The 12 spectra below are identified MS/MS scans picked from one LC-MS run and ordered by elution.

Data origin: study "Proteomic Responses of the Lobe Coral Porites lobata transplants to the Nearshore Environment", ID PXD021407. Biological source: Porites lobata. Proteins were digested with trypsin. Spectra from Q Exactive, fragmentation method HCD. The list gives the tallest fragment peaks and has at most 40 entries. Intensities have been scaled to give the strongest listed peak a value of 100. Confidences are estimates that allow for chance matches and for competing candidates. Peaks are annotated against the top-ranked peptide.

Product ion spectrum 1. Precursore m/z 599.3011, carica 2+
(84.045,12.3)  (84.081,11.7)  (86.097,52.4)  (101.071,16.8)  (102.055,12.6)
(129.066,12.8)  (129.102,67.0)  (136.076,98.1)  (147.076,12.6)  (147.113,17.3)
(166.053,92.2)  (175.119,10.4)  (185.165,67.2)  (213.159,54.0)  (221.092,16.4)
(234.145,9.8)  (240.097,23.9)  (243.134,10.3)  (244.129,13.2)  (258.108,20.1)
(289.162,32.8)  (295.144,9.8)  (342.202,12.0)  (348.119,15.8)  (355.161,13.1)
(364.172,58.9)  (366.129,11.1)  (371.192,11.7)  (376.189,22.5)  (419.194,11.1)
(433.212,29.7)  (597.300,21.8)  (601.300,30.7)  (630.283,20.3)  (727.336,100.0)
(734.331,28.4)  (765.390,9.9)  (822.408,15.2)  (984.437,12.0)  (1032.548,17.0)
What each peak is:
84.045 → imm(E-H2O)
84.081 → imm(K-NH3)
86.097 → imm(L/I)
101.071 → imm(Q)
102.055 → imm(E)
166.053 → y1
355.161 → int PEQ
376.189 → y3
433.212 → y4
597.300 → b6
601.300 → y6
765.390 → b8
822.408 → b9
1032.548 → b11
Peptide: GGKPEQPAGPIM[Oxidation]
How sure: 90%
Alternative assignments: -
Backbone bonds with an ion: 4 of 11
From protein: 40S ribosomal protein S3 (PLOB_00042808, A0ABN8N166)

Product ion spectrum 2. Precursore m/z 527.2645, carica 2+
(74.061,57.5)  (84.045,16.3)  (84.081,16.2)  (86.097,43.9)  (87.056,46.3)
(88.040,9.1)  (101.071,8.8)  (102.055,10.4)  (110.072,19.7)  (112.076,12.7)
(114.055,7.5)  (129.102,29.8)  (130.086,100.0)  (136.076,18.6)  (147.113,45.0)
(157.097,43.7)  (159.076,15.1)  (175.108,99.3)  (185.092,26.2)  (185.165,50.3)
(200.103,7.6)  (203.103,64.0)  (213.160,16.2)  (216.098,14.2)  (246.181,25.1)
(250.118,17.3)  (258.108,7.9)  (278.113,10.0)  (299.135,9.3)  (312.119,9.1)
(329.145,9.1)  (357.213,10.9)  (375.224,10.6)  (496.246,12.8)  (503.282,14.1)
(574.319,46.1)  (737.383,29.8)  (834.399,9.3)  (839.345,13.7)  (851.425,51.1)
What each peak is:
74.061 → a1
84.045 → imm(E-H2O)
84.081 → imm(K-NH3)
87.056 → imm(N)
101.071 → imm(Q)
102.055 → imm(E)
129.102 → y1-H2O
130.086 → y1-NH3
136.076 → imm(Y)
147.113 → y1
175.108 → a2
185.092 → b2-H2O
200.103 → int AQ
203.103 → b2
216.098 → int TN
246.181 → y2
250.118 → int NY-CO
258.108 → int QE
278.113 → int NY
299.135 → b3-H2O
329.145 → int AQE
357.213 → y3-H2O
375.224 → y3
503.282 → y4
574.319 → y5
737.383 → y6
834.399 → y7-NH3
851.425 → y7
Peptide: TTNYAQEVK
How sure: 99%
Alternative assignments: -
Backbone bonds with an ion: 7 of 8
From protein: Enoyl reductase (ER) domain-containing protein (PLOB_00011468, A0ABN8QZ56)

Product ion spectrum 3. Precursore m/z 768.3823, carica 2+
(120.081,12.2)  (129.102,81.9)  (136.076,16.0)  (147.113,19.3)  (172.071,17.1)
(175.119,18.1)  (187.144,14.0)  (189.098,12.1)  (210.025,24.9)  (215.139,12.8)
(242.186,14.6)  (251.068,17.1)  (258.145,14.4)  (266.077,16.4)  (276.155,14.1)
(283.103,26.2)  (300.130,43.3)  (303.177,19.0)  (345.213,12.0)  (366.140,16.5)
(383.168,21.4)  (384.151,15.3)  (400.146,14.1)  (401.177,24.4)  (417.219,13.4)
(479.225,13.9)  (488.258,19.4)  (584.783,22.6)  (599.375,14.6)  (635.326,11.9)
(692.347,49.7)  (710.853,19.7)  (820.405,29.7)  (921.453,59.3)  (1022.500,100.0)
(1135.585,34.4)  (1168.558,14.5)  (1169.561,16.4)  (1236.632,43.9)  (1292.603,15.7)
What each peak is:
120.081 → imm(F)
172.071 → b2
175.119 → y1
187.144 → int TL-CO
215.139 → int TL
283.103 → b3-NH3
300.130 → b3
303.177 → y3
383.168 → b4-H2O
384.151 → b4-NH3
401.177 → b4
417.219 → y4
488.258 → y5
635.326 → y6
692.347 → y7
820.405 → y8
921.453 → y9
1022.500 → y10
1135.585 → y11
1236.632 → y12
Peptide: NGQTLTTQGFANGAR
How sure: 99%
Alternative assignments: -
Backbone bonds with an ion: 12 of 14
From protein: Protein DD3-3 (PLOB_00030421, A0ABN8NVT4)

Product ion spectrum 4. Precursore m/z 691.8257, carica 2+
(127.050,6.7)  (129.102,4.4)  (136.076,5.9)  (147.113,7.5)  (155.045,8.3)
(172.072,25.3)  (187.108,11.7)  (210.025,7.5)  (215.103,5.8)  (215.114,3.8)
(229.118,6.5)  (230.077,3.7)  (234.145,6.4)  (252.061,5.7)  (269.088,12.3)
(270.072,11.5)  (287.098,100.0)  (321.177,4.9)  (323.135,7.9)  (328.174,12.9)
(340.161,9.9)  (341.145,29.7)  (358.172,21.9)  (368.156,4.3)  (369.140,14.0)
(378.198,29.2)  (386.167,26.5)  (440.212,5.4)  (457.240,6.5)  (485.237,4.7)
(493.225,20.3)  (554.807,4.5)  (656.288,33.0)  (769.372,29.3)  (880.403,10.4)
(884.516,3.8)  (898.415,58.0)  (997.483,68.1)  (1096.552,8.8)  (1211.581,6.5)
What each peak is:
129.102 → y1-H2O
136.076 → imm(Y)
147.113 → y1
155.045 → b2-NH3
172.072 → b2
187.108 → int DV-CO
215.103 → int DV
229.118 → int VE
230.077 → int ND
234.145 → y2
269.088 → b3-H2O
270.072 → b3-NH3
287.098 → b3
321.177 → y3
358.172 → a4
368.156 → b4-H2O
369.140 → b4-NH3
378.198 → y4
386.167 → b4
457.240 → a5
485.237 → b5
493.225 → y5
656.288 → y6
769.372 → y7
880.403 → y8-H2O
898.415 → y8
997.483 → y9
1096.552 → y10
1211.581 → y11
Peptide: GNDVVEIYDGSSK
How sure: 99%
Alternative assignments: -
Backbone bonds with an ion: 11 of 12
From protein: Sushi, von Willebrand factor type A, EGF and pentraxin domain-containing protein 1-like (PLOB_00021381, A0ABN8NLK2)

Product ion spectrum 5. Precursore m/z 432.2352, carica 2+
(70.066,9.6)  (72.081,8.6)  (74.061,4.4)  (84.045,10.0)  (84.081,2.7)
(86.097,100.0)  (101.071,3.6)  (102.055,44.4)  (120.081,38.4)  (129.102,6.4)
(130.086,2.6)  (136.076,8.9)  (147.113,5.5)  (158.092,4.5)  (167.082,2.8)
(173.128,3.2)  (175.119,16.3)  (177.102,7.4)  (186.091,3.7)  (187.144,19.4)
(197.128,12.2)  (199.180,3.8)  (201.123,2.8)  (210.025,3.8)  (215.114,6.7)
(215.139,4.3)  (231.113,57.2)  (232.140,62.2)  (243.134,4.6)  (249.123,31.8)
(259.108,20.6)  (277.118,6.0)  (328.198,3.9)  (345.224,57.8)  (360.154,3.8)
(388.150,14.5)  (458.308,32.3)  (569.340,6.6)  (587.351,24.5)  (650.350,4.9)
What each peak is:
84.045 → imm(E-H2O)
86.097 → imm(L/I)
102.055 → a1
120.081 → imm(F)
158.092 → y1-NH3
175.119 → y1
215.114 → y2-NH3
215.139 → int EI-CO
232.140 → y2
243.134 → int EI
249.123 → a2
259.108 → b2-H2O
277.118 → b2
328.198 → y3-NH3
345.224 → y3
388.150 → b3-H2O
458.308 → y4
569.340 → y5-H2O
587.351 → y5
Peptide: EFEIIGR
How sure: 99%
Alternative assignments: -
Backbone bonds with an ion: 5 of 6
From protein: Large ribosomal subunit protein eL20 (PLOB_00010556, A0ABN8QXD3)

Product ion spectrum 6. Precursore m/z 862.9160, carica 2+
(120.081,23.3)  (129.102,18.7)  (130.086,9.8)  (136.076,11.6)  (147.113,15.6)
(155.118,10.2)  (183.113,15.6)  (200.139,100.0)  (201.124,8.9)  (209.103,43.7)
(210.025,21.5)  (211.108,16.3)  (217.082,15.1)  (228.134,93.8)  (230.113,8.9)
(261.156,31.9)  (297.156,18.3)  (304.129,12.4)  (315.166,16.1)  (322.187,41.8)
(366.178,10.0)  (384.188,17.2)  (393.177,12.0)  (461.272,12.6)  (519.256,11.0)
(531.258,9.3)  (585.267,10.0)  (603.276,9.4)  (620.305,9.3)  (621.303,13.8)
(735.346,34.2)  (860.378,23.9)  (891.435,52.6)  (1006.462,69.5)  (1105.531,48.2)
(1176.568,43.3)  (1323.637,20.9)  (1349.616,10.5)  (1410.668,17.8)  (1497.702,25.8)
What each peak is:
120.081 → imm(F)
129.102 → y1-H2O
130.086 → y1-NH3
147.113 → y1
183.113 → int LS-H2O
200.139 → a2
201.124 → int LS
211.108 → b2-NH3
228.134 → b2
261.156 → y2
297.156 → b3-H2O
315.166 → b3
384.188 → b4-H2O
393.177 → int SSFA
461.272 → y4
531.258 → b5-H2O
603.276 → b6-NH3
620.305 → b6
621.303 → y5
735.346 → y6
1006.462 → y9
1105.531 → y10
1176.568 → y11
1323.637 → y12
1410.668 → y13
1497.702 → y14
Peptide: NLSSFAVDGVNC[Carbamidomethyl]TVNK
How sure: 99%
Alternative assignments: -
Backbone bonds with an ion: 11 of 15
From protein: Uncharacterized protein (PLOB_00048894, A0ABN8PX13)

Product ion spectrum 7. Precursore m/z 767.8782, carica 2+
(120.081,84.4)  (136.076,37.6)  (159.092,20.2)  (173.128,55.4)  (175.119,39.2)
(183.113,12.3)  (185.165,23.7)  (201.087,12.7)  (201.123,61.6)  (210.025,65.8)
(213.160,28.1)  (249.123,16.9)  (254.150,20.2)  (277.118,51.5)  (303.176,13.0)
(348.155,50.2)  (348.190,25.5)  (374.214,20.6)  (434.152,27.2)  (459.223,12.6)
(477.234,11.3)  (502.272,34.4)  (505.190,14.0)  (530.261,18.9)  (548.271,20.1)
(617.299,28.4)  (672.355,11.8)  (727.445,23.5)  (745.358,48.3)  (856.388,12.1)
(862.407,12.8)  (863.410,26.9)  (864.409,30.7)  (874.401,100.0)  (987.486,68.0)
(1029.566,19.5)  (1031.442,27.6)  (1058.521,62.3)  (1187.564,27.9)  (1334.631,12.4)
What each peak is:
120.081 → imm(F)
173.128 → a2
175.119 → y1
183.113 → b2-H2O
201.087 → int EA
201.123 → b2
249.123 → int FE-CO
277.118 → int FE
303.176 → y2
348.155 → int FEA
348.190 → b3
374.214 → y3
459.223 → b4-H2O
477.234 → b4
502.272 → y4
530.261 → b5-H2O
548.271 → b5
617.299 → y5
745.358 → y6
856.388 → y7-H2O
874.401 → y7
987.486 → y8
1058.521 → y9
1187.564 → y10
1334.631 → y11
Peptide: SLFEAIEQDQAQR
How sure: 99%
Alternative assignments: -
Backbone bonds with an ion: 11 of 12
From protein: 4-hydroxyphenylpyruvate dioxygenase (PLOB_00017634, A0ABN8NIR4)

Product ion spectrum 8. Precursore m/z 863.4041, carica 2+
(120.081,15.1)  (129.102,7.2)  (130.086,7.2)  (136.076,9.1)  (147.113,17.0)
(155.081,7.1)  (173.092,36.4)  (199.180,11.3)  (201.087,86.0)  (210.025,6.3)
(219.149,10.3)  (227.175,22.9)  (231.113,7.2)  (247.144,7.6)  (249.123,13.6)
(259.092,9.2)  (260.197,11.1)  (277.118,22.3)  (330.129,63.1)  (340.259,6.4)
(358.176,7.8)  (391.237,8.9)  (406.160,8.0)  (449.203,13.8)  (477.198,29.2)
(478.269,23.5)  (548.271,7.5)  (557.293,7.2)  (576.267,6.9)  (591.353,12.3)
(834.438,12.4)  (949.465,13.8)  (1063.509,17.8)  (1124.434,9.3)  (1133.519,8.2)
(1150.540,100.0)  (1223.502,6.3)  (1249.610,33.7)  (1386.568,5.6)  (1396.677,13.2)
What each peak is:
120.081 → imm(F)
129.102 → y1-H2O
130.086 → y1-NH3
147.113 → y1
173.092 → a2
201.087 → b2
219.149 → int FV-CO
247.144 → int FV
249.123 → int EF-CO
259.092 → int EE
260.197 → y2
277.118 → int EF
330.129 → b3
391.237 → y3
406.160 → int EEF
449.203 → a4
477.198 → b4
478.269 → y4
548.271 → a5
576.267 → b5
591.353 → y5
834.438 → y7
949.465 → y8
1063.509 → y9
1133.519 → y10-NH3
1150.540 → y10
1249.610 → y11
1396.677 → y12
Peptide: AEEFVSNDNELSMLK
How sure: 99%
Alternative assignments: -
Backbone bonds with an ion: 12 of 14
From protein: Dipeptidyl peptidase 3 (PLOB_00045633, A0ABN8N120)

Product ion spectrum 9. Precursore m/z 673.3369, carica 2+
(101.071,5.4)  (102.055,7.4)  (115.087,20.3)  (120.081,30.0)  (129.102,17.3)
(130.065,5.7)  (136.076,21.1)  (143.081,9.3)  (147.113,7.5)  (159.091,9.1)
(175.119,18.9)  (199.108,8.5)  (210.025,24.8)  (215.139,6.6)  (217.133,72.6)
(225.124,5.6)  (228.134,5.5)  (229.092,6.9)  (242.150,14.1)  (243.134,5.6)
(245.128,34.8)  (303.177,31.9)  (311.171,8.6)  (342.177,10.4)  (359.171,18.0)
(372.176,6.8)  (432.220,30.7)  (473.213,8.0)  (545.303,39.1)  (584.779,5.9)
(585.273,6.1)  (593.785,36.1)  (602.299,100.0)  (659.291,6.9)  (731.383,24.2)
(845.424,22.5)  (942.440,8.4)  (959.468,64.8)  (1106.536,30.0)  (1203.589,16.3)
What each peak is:
102.055 → imm(E)
115.087 → a2
120.081 → imm(F)
143.081 → b2
159.091 → imm(W)
175.119 → y1
215.139 → int LE-CO
217.133 → int PF-CO
225.124 → int LE-H2O
229.092 → int NN
243.134 → int LE
245.128 → int PF
303.177 → y3
359.171 → int PFN
432.220 → y4
473.213 → int PFNN
545.303 → y5
593.785 → y10-NH3^2
602.299 → y10^2
659.291 → int PFNNW
731.383 → y6
845.424 → y7
942.440 → y8-NH3
959.468 → y8
1106.536 → y9
1203.589 → y10
Peptide: AAPFNNWLEGAR
How sure: 99%
Alternative assignments: -
Backbone bonds with an ion: 9 of 11
From protein: Alpha-actinin (PLOB_00047588, A0ABN8PTB9)

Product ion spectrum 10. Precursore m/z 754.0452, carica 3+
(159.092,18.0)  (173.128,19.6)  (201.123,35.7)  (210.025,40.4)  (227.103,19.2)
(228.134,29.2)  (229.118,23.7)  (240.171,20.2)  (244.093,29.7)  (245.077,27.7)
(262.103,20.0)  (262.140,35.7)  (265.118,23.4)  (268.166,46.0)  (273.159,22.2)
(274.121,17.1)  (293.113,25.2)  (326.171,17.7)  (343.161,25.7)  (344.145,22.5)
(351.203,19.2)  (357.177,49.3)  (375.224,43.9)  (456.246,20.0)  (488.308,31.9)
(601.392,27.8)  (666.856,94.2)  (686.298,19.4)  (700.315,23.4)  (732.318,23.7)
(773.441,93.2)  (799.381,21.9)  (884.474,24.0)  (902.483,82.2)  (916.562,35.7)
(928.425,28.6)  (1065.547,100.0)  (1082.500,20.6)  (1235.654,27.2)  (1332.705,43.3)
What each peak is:
201.123 → int EV-CO
227.103 → int EP
228.134 → b2
229.118 → int EV
244.093 → int NE
245.077 → int ED
262.140 → y2
265.118 → int YE-CO
268.166 → int PGL
293.113 → int YE
326.171 → int VEP
343.161 → int NEV
344.145 → int VED
357.177 → b3
375.224 → y3
456.246 → b4
488.308 → y4
601.392 → y5
666.856 → y12^2
700.315 → b6
773.441 → y7
799.381 → b7
884.474 → y8-H2O
902.483 → y8
928.425 → b8
1065.547 → y9
1082.500 → b10
1235.654 → y11
1332.705 → y12
Peptide: INEVEDVEPGLYEGDILLDK
How sure: 99%
Alternative assignments: -
Backbone bonds with an ion: 15 of 19
From protein: Metalloendopeptidase (PLOB_00011137, A0ABN8NHQ3)

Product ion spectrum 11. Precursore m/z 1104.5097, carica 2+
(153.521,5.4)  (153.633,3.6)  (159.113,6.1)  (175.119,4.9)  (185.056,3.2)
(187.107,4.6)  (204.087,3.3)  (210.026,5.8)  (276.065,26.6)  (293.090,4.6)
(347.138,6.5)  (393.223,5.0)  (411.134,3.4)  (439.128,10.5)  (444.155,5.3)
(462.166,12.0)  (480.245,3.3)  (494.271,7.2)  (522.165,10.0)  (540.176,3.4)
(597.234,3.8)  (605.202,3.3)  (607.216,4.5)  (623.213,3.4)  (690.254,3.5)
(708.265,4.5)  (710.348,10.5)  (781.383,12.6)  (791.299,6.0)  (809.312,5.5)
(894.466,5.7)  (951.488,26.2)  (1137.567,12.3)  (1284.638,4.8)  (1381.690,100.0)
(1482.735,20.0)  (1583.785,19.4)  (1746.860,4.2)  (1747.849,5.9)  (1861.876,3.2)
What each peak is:
159.113 → a2
175.119 → y1
187.107 → b2
276.065 → int C[Carbamidomethyl]D
347.138 → b3
393.223 → y3
439.128 → int C[Carbamidomethyl]DY
444.155 → b4-H2O
462.166 → b4
494.271 → y4
540.176 → int C[Carbamidomethyl]DYT
607.216 → b5-H2O
708.265 → b6-H2O
710.348 → y6
781.383 → y7
809.312 → b7-H2O
894.466 → y8
951.488 → y9
1137.567 → y10
1284.638 → y11
1381.690 → y12
1482.735 → y13
1583.785 → y14
1746.860 → y15
1861.876 → y16
Peptide: SVC[Carbamidomethyl]DYTTPFWGLASETFAR
How sure: 99%
Alternative assignments: -
Backbone bonds with an ion: 15 of 18
From protein: ADP-ribosyl cyclase/cyclic ADP-ribose hydrolase (PLOB_00013952, A0ABN8NEE6)

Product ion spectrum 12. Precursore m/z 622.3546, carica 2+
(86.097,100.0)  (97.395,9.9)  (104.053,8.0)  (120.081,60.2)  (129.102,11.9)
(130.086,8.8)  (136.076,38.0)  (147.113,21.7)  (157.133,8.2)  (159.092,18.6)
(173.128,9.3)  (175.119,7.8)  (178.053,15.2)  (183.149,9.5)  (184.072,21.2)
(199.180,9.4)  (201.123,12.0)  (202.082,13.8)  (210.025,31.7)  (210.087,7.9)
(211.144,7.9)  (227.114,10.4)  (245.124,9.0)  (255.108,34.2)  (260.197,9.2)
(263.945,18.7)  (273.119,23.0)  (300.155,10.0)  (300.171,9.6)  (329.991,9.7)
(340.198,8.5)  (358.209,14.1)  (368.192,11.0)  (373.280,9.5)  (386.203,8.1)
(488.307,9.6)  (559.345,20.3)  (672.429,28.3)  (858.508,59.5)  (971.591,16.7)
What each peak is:
86.097 → imm(L/I)
129.102 → y1-H2O
130.086 → y1-NH3
147.113 → y1
159.092 → imm(W)
184.072 → b3-H2O
202.082 → b3
245.124 → a4
255.108 → b4-H2O
260.197 → y2
273.119 → b4
300.155 → int IAD
300.171 → int LW
358.209 → a5
368.192 → b5-H2O
373.280 → y3
386.203 → b5
488.307 → y4
559.345 → y5
672.429 → y6
858.508 → y7
971.591 → y8
Peptide: GGSALWIADLLK
How sure: 99%
Alternative assignments: -
Backbone bonds with an ion: 9 of 11
From protein: Rhamnosyl O-methyltransferase (PLOB_00048027, A0ABN8N3B7)